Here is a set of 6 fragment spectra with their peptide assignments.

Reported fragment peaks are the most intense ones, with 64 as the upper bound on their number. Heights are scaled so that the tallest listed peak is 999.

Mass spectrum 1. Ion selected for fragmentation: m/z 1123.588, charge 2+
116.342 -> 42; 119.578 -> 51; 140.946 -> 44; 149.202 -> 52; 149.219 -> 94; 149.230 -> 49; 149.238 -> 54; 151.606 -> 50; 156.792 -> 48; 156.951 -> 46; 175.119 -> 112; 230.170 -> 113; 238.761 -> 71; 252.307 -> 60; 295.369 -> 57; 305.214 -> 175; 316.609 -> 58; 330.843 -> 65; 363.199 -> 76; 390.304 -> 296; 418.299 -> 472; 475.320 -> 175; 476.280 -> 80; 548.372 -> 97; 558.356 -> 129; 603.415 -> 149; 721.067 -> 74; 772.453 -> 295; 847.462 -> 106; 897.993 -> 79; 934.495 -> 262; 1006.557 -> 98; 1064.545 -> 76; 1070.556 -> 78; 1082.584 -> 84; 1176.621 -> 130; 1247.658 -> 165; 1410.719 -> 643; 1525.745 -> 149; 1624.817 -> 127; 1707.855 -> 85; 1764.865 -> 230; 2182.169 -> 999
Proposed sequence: (tmtpro)-IGM(ox)VDYALESGGASVISTR
Probability correct: 0.99
Calculated monoisotopic mass: 2245.1585 Da
Share of listed intensity explained: 61%
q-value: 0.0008
Measured neutral mass: 2245.161 Da
Order taken from the database: L8-E9, G11-V15, S17-T18
Peak labels:
116.342 -> 42 "unknown"; 119.578 -> 51 "unknown"; 140.946 -> 44 "unknown"; 149.202 -> 52 "unknown"; 149.219 -> 94 "unknown"; 149.230 -> 49 "unknown"; 149.238 -> 54 "unknown"; 151.606 -> 50 "unknown"; 156.792 -> 48 "unknown"; 156.951 -> 46 "unknown"; 175.119 -> 112 "y1"; 230.170 -> 113 "unknown"; 238.761 -> 71 "unknown"; 252.307 -> 60 "unknown"; 295.369 -> 57 "unknown"; 305.214 -> 175 "cleaved tag"; 316.609 -> 58 "unknown"; 330.843 -> 65 "unknown"; 363.199 -> 76 "y3"; 390.304 -> 296 "a1"; 418.299 -> 472 "b1"; 475.320 -> 175 "b2"; 476.280 -> 80 "y4"; 548.372 -> 97 "unknown"; 558.356 -> 129 "b3-CH4SO"; 603.415 -> 149 "unknown"; 721.067 -> 74 "unknown"; 772.453 -> 295 "b5-CH4SO"; 847.462 -> 106 "y9"; 897.993 -> 79 "unknown"; 934.495 -> 262 "y10"; 1006.557 -> 98 "b7-CH4SO"; 1064.545 -> 76 "unknown"; 1070.556 -> 78 "b7"; 1082.584 -> 84 "unknown"; 1176.621 -> 130 "y12"; 1247.658 -> 165 "y13"; 1410.719 -> 643 "y14"; 1525.745 -> 149 "y15"; 1624.817 -> 127 "y16"; 1707.855 -> 85 "y17-CH4SO"; 1764.865 -> 230 "y18-CH4SO"; 2182.169 -> 999 "unknown"

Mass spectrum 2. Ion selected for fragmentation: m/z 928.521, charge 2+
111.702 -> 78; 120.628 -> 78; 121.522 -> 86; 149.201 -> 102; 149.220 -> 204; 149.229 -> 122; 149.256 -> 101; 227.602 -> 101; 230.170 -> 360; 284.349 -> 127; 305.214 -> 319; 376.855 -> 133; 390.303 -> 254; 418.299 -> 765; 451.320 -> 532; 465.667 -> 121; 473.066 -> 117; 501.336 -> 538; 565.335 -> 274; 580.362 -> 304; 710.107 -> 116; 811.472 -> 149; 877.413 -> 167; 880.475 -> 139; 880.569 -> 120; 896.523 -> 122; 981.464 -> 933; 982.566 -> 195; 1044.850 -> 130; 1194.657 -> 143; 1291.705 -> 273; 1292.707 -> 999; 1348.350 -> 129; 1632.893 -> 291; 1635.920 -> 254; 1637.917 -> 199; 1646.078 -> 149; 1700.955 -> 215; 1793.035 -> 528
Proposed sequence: (tmtpro)-LM(ox)PPDSTTIEK(tmtpro)
Probability correct: 0.99
Calculated monoisotopic mass: 1855.0258 Da
Share of listed intensity explained: 37%
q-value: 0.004
Protein match: Ubiquitin carboxyl-terminal hydrolase 9X (Usp9x, P70398)
Measured neutral mass: 1855.027 Da
Order taken from the database: P4-D5, S6-I9
Peak labels:
111.702 -> 78 "unknown"; 120.628 -> 78 "unknown"; 121.522 -> 86 "unknown"; 149.201 -> 102 "unknown"; 149.220 -> 204 "unknown"; 149.229 -> 122 "unknown"; 149.256 -> 101 "unknown"; 227.602 -> 101 "unknown"; 230.170 -> 360 "unknown"; 284.349 -> 127 "unknown"; 305.214 -> 319 "cleaved tag"; 376.855 -> 133 "unknown"; 390.303 -> 254 "a1"; 418.299 -> 765 "b1"; 451.320 -> 532 "y1"; 465.667 -> 121 "unknown"; 473.066 -> 117 "unknown"; 501.336 -> 538 "b2-CH4SO"; 565.335 -> 274 "b2"; 580.362 -> 304 "y2"; 710.107 -> 116 "unknown"; 811.472 -> 149 "unknown"; 877.413 -> 167 "unknown"; 880.475 -> 139 "unknown"; 880.569 -> 120 "unknown"; 896.523 -> 122 "precursor-CH4SO++"; 981.464 -> 933 "unknown"; 982.566 -> 195 "y6"; 1044.850 -> 130 "unknown"; 1194.657 -> 143 "y8"; 1291.705 -> 273 "y9"; 1292.707 -> 999 "unknown"; 1348.350 -> 129 "unknown"; 1632.893 -> 291 "unknown"; 1635.920 -> 254 "unknown"; 1637.917 -> 199 "unknown"; 1646.078 -> 149 "unknown"; 1700.955 -> 215 "unknown"; 1793.035 -> 528 "unknown"

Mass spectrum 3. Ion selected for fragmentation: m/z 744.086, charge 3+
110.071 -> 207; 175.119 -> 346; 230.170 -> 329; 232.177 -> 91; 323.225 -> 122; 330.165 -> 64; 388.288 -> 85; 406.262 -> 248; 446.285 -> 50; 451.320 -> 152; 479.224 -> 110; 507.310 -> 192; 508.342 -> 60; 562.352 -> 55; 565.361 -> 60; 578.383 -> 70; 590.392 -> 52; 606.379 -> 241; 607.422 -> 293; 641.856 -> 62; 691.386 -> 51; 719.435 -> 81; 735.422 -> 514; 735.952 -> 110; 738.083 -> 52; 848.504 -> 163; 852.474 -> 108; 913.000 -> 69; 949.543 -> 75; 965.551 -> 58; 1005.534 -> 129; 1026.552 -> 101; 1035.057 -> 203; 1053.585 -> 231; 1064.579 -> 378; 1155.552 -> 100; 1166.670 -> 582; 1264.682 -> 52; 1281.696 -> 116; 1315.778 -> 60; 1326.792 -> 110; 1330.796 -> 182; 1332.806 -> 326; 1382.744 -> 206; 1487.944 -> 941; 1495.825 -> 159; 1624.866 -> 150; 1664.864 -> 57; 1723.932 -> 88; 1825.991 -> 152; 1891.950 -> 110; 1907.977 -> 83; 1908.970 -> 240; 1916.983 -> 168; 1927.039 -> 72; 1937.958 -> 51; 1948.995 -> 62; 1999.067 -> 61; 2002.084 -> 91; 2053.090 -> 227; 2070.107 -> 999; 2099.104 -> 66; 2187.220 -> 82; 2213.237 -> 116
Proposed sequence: (tmtpro)-TTVEITDISTEEK(tmtpro)R
Probability correct: 0.99
Calculated monoisotopic mass: 2229.2349 Da
Share of listed intensity explained: 39%
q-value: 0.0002
Protein match: Interferon-induced very large GTPase 1 (Gvin1, Q80SU7)
Measured neutral mass: 2229.236 Da
Order taken from the database: S9-E12
Peak labels:
110.071 -> 207 "unknown"; 175.119 -> 346 "y1"; 230.170 -> 329 "unknown"; 232.177 -> 91 "unknown"; 323.225 -> 122 "unknown"; 330.165 -> 64 "int TVE"; 388.288 -> 85 "unknown"; 406.262 -> 248 "b1"; 446.285 -> 50 "unknown"; 451.320 -> 152 "unknown"; 479.224 -> 110 "unknown"; 507.310 -> 192 "b2"; 508.342 -> 60 "unknown"; 562.352 -> 55 "unknown"; 565.361 -> 60 "unknown"; 578.383 -> 70 "a3"; 590.392 -> 52 "y2-NH3"; 606.379 -> 241 "b3"; 607.422 -> 293 "y2"; 641.856 -> 62 "unknown"; 691.386 -> 51 "unknown"; 719.435 -> 81 "y3-NH3"; 735.422 -> 514 "b4"; 735.952 -> 110 "unknown"; 738.083 -> 52 "precursor-H2O+++"; 848.504 -> 163 "b5"; 852.474 -> 108 "unknown"; 913.000 -> 69 "y13++"; 949.543 -> 75 "unknown"; 965.551 -> 58 "unknown"; 1005.534 -> 129 "unknown"; 1026.552 -> 101 "unknown"; 1035.057 -> 203 "unknown"; 1053.585 -> 231 "y6"; 1064.579 -> 378 "b7"; 1155.552 -> 100 "unknown"; 1166.670 -> 582 "y7"; 1264.682 -> 52 "unknown"; 1281.696 -> 116 "y8"; 1315.778 -> 60 "unknown"; 1326.792 -> 110 "unknown"; 1330.796 -> 182 "unknown"; 1332.806 -> 326 "unknown"; 1382.744 -> 206 "y9"; 1487.944 -> 941 "unknown"; 1495.825 -> 159 "y10"; 1624.866 -> 150 "y11"; 1664.864 -> 57 "unknown"; 1723.932 -> 88 "y12"; 1825.991 -> 152 "unknown"; 1891.950 -> 110 "unknown"; 1907.977 -> 83 "unknown"; 1908.970 -> 240 "unknown"; 1916.983 -> 168 "unknown"; 1927.039 -> 72 "unknown"; 1937.958 -> 51 "unknown"; 1948.995 -> 62 "unknown"; 1999.067 -> 61 "unknown"; 2002.084 -> 91 "unknown"; 2053.090 -> 227 "unknown"; 2070.107 -> 999 "unknown"; 2099.104 -> 66 "unknown"; 2187.220 -> 82 "unknown"; 2213.237 -> 116 "unknown"

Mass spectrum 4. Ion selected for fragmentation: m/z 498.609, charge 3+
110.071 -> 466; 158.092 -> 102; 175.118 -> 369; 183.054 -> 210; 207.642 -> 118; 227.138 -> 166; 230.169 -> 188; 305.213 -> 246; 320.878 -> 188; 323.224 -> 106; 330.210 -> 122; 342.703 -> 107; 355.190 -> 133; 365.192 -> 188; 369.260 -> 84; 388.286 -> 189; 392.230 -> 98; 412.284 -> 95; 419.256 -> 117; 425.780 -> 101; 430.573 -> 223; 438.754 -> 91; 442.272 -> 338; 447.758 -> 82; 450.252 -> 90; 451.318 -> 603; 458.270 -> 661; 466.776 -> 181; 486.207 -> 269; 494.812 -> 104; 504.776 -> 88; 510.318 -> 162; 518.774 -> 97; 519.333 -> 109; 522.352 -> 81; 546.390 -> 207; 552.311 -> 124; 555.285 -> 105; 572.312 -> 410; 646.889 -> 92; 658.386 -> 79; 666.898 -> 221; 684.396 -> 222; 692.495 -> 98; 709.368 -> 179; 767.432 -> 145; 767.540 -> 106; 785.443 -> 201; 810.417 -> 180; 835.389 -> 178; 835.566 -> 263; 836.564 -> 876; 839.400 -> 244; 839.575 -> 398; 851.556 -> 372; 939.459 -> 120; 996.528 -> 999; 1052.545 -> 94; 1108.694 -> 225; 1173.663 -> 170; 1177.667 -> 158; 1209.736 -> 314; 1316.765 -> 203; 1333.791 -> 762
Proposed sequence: (tmtpro)-HLETHNPVSR
Probability correct: 0.99
Calculated monoisotopic mass: 1492.8071 Da
Share of listed intensity explained: 29%
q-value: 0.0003
Measured neutral mass: 1492.805 Da
Order taken from the database: P7-S9
Peak labels:
110.071 -> 466 "imm. H"; 158.092 -> 102 "y1-NH3"; 175.118 -> 369 "y1"; 183.054 -> 210 "unknown"; 207.642 -> 118 "unknown"; 227.138 -> 166 "unknown"; 230.169 -> 188 "unknown"; 305.213 -> 246 "cleaved tag"; 320.878 -> 188 "unknown"; 323.224 -> 106 "unknown"; 330.210 -> 122 "unknown"; 342.703 -> 107 "b3++"; 355.190 -> 133 "y6++"; 365.192 -> 188 "unknown"; 369.260 -> 84 "unknown"; 388.286 -> 189 "unknown"; 392.230 -> 98 "unknown"; 412.284 -> 95 "unknown"; 419.256 -> 117 "unknown"; 425.780 -> 101 "unknown"; 430.573 -> 223 "unknown"; 438.754 -> 91 "unknown"; 442.272 -> 338 "b1"; 447.758 -> 82 "unknown"; 450.252 -> 90 "unknown"; 451.318 -> 603 "unknown"; 458.270 -> 661 "y4"; 466.776 -> 181 "unknown"; 486.207 -> 269 "unknown"; 494.812 -> 104 "unknown"; 504.776 -> 88 "unknown"; 510.318 -> 162 "unknown"; 518.774 -> 97 "b6++"; 519.333 -> 109 "unknown"; 522.352 -> 81 "unknown"; 546.390 -> 207 "unknown"; 552.311 -> 124 "unknown"; 555.285 -> 105 "y5-NH3"; 572.312 -> 410 "y5"; 646.889 -> 92 "unknown"; 658.386 -> 79 "unknown"; 666.898 -> 221 "unknown"; 684.396 -> 222 "b3"; 692.495 -> 98 "unknown"; 709.368 -> 179 "y6"; 767.432 -> 145 "b4-H2O"; 767.540 -> 106 "unknown"; 785.443 -> 201 "b4"; 810.417 -> 180 "y7"; 835.389 -> 178 "unknown"; 835.566 -> 263 "unknown"; 836.564 -> 876 "unknown"; 839.400 -> 244 "unknown"; 839.575 -> 398 "unknown"; 851.556 -> 372 "unknown"; 939.459 -> 120 "y8"; 996.528 -> 999 "unknown"; 1052.545 -> 94 "y9"; 1108.694 -> 225 "unknown"; 1173.663 -> 170 "unknown"; 1177.667 -> 158 "unknown"; 1209.736 -> 314 "unknown"; 1316.765 -> 203 "unknown"; 1333.791 -> 762 "unknown"

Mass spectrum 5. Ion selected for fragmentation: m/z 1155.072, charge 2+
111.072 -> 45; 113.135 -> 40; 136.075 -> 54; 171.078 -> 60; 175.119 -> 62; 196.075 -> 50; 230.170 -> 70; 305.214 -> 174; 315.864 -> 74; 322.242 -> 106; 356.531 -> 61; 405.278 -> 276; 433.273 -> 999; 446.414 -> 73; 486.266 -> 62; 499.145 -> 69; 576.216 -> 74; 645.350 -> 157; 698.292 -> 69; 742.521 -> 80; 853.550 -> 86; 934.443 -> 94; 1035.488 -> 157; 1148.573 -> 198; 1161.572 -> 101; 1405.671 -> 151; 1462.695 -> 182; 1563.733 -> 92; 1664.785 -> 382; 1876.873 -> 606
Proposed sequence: (tmtpro)-QPDTTGGAEITGYYVNYR
Probability correct: 0.99
Calculated monoisotopic mass: 2308.1296 Da
Share of listed intensity explained: 78%
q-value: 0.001
Protein match: Myomesin-1 (Myom1, Q62234)
Measured neutral mass: 2308.129 Da
Order taken from the database: P2-D3, G7-E9, G12-Y17
Peak labels:
111.072 -> 45 "unknown"; 113.135 -> 40 "unknown"; 136.075 -> 54 "imm. Y"; 171.078 -> 60 "unknown"; 175.119 -> 62 "y1"; 196.075 -> 50 "unknown"; 230.170 -> 70 "unknown"; 305.214 -> 174 "cleaved tag"; 315.864 -> 74 "unknown"; 322.242 -> 106 "unknown"; 356.531 -> 61 "unknown"; 405.278 -> 276 "a1"; 433.273 -> 999 "b1"; 446.414 -> 73 "unknown"; 486.266 -> 62 "unknown"; 499.145 -> 69 "unknown"; 576.216 -> 74 "unknown"; 645.350 -> 157 "b3"; 698.292 -> 69 "unknown"; 742.521 -> 80 "unknown"; 853.550 -> 86 "unknown"; 934.443 -> 94 "y7"; 1035.488 -> 157 "y8"; 1148.573 -> 198 "y9"; 1161.572 -> 101 "b9"; 1405.671 -> 151 "y12"; 1462.695 -> 182 "y13"; 1563.733 -> 92 "y14"; 1664.785 -> 382 "y15"; 1876.873 -> 606 "y17"

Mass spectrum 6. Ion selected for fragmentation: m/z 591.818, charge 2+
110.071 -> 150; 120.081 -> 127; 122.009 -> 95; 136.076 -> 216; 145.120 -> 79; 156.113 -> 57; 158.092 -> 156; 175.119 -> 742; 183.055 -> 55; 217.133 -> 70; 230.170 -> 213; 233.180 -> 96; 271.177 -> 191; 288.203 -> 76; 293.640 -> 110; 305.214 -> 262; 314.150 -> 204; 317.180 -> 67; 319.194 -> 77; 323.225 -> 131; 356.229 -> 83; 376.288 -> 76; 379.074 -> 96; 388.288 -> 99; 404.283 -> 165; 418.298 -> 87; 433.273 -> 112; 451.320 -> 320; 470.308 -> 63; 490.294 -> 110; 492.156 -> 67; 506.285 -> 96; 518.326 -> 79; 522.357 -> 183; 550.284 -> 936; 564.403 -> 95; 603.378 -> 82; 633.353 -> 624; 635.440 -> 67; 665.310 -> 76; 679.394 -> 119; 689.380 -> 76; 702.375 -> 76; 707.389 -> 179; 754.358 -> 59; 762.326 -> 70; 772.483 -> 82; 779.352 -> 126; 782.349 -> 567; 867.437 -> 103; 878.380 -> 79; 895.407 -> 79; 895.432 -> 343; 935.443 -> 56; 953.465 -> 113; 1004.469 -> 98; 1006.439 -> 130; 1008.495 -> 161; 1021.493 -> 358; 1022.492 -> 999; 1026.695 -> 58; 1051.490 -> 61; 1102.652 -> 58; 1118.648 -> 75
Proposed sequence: [+304.2071]-VNDC[+45.9877]ILR
Probability correct: 0.90
Measured neutral mass: 1181.621 Da
Peak labels:
110.071 -> 150 "unknown"; 120.081 -> 127 "unknown"; 122.009 -> 95 "unknown"; 136.076 -> 216 "unknown"; 145.120 -> 79 "unknown"; 156.113 -> 57 "unknown"; 158.092 -> 156 "y1-NH3"; 175.119 -> 742 "y1"; 183.055 -> 55 "unknown"; 217.133 -> 70 "unknown"; 230.170 -> 213 "unknown"; 233.180 -> 96 "unknown"; 271.177 -> 191 "y2-NH3"; 288.203 -> 76 "y2"; 293.640 -> 110 "unknown"; 305.214 -> 262 "cleaved tag"; 314.150 -> 204 "unknown"; 317.180 -> 67 "unknown"; 319.194 -> 77 "unknown"; 323.225 -> 131 "unknown"; 356.229 -> 83 "unknown"; 376.288 -> 76 "a1"; 379.074 -> 96 "int NDC[+45.9877]"; 388.288 -> 99 "unknown"; 404.283 -> 165 "b1"; 418.298 -> 87 "unknown"; 433.273 -> 112 "unknown"; 451.320 -> 320 "unknown"; 470.308 -> 63 "unknown"; 490.294 -> 110 "unknown"; 492.156 -> 67 "int NDC[+45.9877]I"; 506.285 -> 96 "unknown"; 518.326 -> 79 "b2"; 522.357 -> 183 "unknown"; 550.284 -> 936 "y4"; 564.403 -> 95 "unknown"; 603.378 -> 82 "unknown"; 633.353 -> 624 "b3"; 635.440 -> 67 "unknown"; 665.310 -> 76 "y5"; 679.394 -> 119 "unknown"; 689.380 -> 76 "unknown"; 702.375 -> 76 "unknown"; 707.389 -> 179 "unknown"; 754.358 -> 59 "a4"; 762.326 -> 70 "y6-NH3"; 772.483 -> 82 "unknown"; 779.352 -> 126 "y6"; 782.349 -> 567 "b4"; 867.437 -> 103 "a5"; 878.380 -> 79 "unknown"; 895.407 -> 79 "unknown"; 895.432 -> 343 "b5"; 935.443 -> 56 "unknown"; 953.465 -> 113 "unknown"; 1004.469 -> 98 "unknown"; 1006.439 -> 130 "unknown"; 1008.495 -> 161 "unknown"; 1021.493 -> 358 "unknown"; 1022.492 -> 999 "unknown"; 1026.695 -> 58 "unknown"; 1051.490 -> 61 "unknown"; 1102.652 -> 58 "unknown"; 1118.648 -> 75 "unknown"

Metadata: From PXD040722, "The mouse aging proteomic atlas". Origin (species): Mus musculus. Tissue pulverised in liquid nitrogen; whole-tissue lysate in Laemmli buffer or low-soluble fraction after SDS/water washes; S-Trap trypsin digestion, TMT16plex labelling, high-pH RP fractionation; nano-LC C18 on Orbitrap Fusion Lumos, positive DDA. Digestion was done with trypsin. Measured on Orbitrap Fusion Lumos.